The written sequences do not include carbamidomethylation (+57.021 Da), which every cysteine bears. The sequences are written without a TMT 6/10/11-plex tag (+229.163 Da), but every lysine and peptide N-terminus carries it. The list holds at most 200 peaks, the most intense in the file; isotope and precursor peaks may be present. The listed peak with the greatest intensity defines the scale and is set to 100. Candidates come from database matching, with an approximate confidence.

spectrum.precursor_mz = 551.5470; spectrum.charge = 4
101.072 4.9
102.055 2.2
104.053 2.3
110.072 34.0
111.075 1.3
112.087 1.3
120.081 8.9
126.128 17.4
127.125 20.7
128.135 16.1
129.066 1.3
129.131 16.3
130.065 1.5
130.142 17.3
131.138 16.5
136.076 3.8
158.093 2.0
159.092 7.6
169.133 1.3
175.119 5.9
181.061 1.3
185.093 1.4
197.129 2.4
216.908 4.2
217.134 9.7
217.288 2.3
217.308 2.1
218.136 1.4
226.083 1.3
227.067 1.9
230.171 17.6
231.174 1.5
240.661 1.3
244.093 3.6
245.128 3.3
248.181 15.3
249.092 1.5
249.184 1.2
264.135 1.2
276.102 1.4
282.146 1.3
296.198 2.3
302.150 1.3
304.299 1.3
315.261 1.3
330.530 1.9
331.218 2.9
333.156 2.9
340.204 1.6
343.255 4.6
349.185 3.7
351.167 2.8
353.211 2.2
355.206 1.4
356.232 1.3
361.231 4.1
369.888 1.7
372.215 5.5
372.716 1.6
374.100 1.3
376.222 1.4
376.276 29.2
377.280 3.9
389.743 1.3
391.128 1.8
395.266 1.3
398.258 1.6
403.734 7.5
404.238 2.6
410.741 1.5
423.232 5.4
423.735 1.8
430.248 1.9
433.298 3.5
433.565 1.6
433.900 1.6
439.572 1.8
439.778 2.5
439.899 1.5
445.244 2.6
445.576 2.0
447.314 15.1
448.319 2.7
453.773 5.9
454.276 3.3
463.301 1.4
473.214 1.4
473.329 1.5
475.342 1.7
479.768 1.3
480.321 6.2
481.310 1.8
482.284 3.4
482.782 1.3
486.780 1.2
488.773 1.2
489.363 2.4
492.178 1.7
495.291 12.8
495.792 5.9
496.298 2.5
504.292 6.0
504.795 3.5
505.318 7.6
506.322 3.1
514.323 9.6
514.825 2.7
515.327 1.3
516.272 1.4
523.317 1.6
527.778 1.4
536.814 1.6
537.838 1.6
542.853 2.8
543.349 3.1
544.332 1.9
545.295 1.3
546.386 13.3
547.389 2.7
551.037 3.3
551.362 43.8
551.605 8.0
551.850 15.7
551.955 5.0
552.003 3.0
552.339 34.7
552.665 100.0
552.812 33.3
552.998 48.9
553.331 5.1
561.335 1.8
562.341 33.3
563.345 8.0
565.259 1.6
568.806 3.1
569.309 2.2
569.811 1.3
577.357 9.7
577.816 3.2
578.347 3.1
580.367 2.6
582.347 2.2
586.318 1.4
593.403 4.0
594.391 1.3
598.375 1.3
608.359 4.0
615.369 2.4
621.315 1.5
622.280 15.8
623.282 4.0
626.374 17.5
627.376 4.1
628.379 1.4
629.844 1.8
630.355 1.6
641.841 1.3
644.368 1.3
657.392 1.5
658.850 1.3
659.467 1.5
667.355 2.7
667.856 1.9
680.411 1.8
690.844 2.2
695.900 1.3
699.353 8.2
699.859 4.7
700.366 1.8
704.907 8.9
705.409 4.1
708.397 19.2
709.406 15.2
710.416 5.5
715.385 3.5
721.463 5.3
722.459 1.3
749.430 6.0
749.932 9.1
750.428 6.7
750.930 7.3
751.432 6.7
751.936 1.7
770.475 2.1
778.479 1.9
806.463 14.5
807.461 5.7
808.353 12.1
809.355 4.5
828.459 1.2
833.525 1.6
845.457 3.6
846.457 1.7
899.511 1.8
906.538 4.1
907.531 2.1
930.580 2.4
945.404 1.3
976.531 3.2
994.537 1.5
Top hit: LHLQGQTM[+15.9949]QDPFGEK 99%
Chemical formula: C91[13C]8H157N23[15N]2O29S | Precursor error: +3.6 ppm | Explained intensity: 35% | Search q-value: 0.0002 | Taxon: Rattus norvegicus | Measured neutral mass: 2202.159 Da | Residues whose order the peaks leave open: none
Identified fragments: immonium H at 110.072, y_3 at 562.341, y_1 at 376.276, reporter ion at 127.125, cleaved tag at 230.171, reporter ion at 126.128, reporter ion at 130.142, reporter ion at 131.138, reporter ion at 129.131, reporter ion at 128.135, y_5 at 806.463, b_7-H2O++ at 495.291, immonium F at 120.081, b_10++ at 699.353, y_3 isotope at 563.345, y_2 at 505.318, y_5++ at 403.734, b_2 at 480.321, b_7++ at 504.292, b_6++ at 453.773, b_7-H2O++ isotope at 495.792, y_5 isotope at 807.461, b_4 at 721.463, immonium Q at 101.072, b_10++ isotope at 699.859, b_1 at 343.255, b_4++ at 361.231, b_6 at 906.538, b_3 at 593.403, y_1 isotope at 377.280, b_7++ isotope at 504.795, b_6++ isotope at 454.276, b_8++ at 577.816, b_8-H2O++ at 568.806, y_2 isotope at 506.322, y_5++ isotope at 404.238, b_7-H2O++ 2nd isotope at 496.298, immonium M at 104.053, b_10-NH3++ at 690.844, b_8-H2O++ isotope at 569.309, immonium E at 102.055, y_3-H2O at 544.332, b_5 at 778.479, M[+15.9949]QD internal at 391.128, b_10++ 2nd isotope at 700.366, TM[+15.9949]QD internal at 492.178, cleaved tag isotope at 231.174, y_7-H2O++ at 516.272, y_4++ at 355.206, immonium H isotope at 111.075, b_9++ at 641.841, PFG internal at 302.150, a_1 at 315.261, b_8-H2O++ 2nd isotope at 569.811, b_2++ at 240.661, b_4 isotope at 722.459, b_5++ at 389.743

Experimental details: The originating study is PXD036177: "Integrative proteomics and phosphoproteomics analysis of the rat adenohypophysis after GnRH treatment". Source organism: Rattus norvegicus. Conditions of this sample: material: adenohypophysis; multiplexed conditions: negative control and GnRH (gonadorelin) treated. Digestion was done with trypsin. Fragmentation by HCD; spectra measured on Q Exactive HF.